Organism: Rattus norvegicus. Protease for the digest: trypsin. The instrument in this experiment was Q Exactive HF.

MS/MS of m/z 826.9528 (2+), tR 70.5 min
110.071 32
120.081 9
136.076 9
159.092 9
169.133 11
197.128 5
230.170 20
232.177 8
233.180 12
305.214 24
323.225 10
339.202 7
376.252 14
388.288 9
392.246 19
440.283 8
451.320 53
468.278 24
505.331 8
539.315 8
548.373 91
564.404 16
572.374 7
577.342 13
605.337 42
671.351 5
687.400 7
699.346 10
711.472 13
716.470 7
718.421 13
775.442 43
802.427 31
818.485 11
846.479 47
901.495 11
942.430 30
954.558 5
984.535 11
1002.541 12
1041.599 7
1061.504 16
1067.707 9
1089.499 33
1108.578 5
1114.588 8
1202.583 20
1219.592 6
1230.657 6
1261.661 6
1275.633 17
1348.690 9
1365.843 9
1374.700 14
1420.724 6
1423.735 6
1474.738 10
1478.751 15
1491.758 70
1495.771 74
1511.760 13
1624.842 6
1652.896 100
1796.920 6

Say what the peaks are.
451.320,y1 +K(tmtpro)
564.404,y2 +L
711.472,y3 +F
954.558,y5 +EN
1114.588,y6 +C(cam)
1261.661,y7 +F
392.246,b1 +(tmtpro)-S
539.315,b2 +F
699.346,b3 +C(cam)
942.430,b5 +EN
1089.499,b6 +F
1202.583,b7 +L
671.351,a3
1061.504,a6
1652.896,precursor
120.081,immonium F
305.214,cleaved tag

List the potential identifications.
{"(tmtpro)-SFC(cam)ENFLK(tmtpro)": "99%"}

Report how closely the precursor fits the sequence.
m/z (calc) = 826.9517; error = +1.3 ppm.